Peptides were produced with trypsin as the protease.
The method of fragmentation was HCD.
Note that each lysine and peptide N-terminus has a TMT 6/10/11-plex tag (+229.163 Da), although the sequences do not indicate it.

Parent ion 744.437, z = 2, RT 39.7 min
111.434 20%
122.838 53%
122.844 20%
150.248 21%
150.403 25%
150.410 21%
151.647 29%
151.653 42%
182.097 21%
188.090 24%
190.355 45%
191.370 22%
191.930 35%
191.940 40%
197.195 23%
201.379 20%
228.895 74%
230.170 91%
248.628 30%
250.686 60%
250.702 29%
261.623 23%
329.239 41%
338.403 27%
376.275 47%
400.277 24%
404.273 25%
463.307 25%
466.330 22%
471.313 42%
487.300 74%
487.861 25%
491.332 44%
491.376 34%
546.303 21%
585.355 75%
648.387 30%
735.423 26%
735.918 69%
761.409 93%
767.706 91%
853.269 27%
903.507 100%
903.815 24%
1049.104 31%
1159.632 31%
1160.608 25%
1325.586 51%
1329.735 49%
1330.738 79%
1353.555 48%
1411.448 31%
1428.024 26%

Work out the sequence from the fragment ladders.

Charge 2+ and m/z 744.437 put the neutral mass of the precursor at 1486.859 Da.

y series, reading in from the C-terminus, initial value water plus a proton (19.018):
y1 376.275: +357.257 = K(+229.16)
y2 463.307: +87.032 = S
y4 648.387: +185.080 = tentatively A + N, or G + Q, order unknown
y5 735.423: +87.036 = S
y7 903.507: +168.084 = tentatively A + P, order unknown
y? 1159.632: +256.125 = a gap consistent with Q + Q
Last y ion to whole peptide (MH+): 328.23 = V with the terminal +229.16

b-ion series, N-terminus onward, starting at 1.007 (a proton):
b1 329.239: +328.232 = V with the terminal +229.16
b2 400.277: +71.038 = A
b3 471.313: +71.036 = A
b4 585.355: +114.042 = N

These singly charged ions give only part of the sequence: VAAN[168.084 Da]S[185.080 Da]SK.

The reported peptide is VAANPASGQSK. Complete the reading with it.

168.084 = PA (calculated 168.090)
185.080 = GQ (calculated 185.080)
Its calculated mass is 1486.851 Da, and the precursor gives 1486.859.

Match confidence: near certain
Peak labels: 376.28: y(1) | 463.31: y(2) | 648.39: y(4) | 735.42: y(5) | 903.51: y(7) | 1159.63: y(10) | 329.24: b(1) | 400.28: b(2) | 471.31: b(3) | 585.36: b(4) | 735.92: p-NH3++ | 230.17: tag ion